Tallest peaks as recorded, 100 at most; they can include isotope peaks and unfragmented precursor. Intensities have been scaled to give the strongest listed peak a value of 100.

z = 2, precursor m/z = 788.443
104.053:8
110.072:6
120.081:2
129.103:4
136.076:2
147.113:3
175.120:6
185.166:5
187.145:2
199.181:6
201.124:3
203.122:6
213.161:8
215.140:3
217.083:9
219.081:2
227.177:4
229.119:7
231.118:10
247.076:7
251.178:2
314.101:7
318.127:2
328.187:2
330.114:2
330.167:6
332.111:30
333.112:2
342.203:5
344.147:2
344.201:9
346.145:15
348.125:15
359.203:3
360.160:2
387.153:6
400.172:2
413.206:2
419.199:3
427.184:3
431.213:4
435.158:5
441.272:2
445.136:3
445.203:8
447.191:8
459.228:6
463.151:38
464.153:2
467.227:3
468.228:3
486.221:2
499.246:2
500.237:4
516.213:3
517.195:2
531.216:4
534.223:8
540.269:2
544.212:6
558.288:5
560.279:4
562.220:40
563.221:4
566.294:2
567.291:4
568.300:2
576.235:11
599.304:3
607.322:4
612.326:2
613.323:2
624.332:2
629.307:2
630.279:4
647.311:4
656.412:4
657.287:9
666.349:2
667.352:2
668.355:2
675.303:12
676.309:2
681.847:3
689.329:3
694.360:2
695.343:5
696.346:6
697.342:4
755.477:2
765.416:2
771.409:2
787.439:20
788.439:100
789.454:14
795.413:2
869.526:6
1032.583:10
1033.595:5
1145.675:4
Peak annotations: 175.120 -> y1 +R; 359.203 -> y3 +SP; 656.412 -> y6 +VVV; 755.477 -> y7 +V; 869.526 -> y8 +N; 1032.583 -> y9 +Y; 1145.675 -> y10 +L; 229.119 -> b2 +LD; 330.167 -> b3 +T; 431.213 -> b4 +T; 413.206 -> b4-H2O; 201.124 -> a2; 788.439 -> prec++; 136.076 -> immonium Y; 1033.595 -> y9 isotope
Ranking: {"LDTTLYNVVVVSPR": "fairly confident"}
Modified residues: none
Calculated mass: 1574.8668 Da
Cleavages seen: 9 of 13
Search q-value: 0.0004
Termini: one end was not made by the enzyme
Residues the ladder does not order: L1-D2, S12-P13

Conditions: The analysed material came from Saccharomyces cerevisiae. Conditions of this sample: material: mitochondria; genotype: wild type; method: Orbitrap Exploris 480, DDA positive mode. Digestion protease: trypsin. The technique used to fragment the peptides was HCD.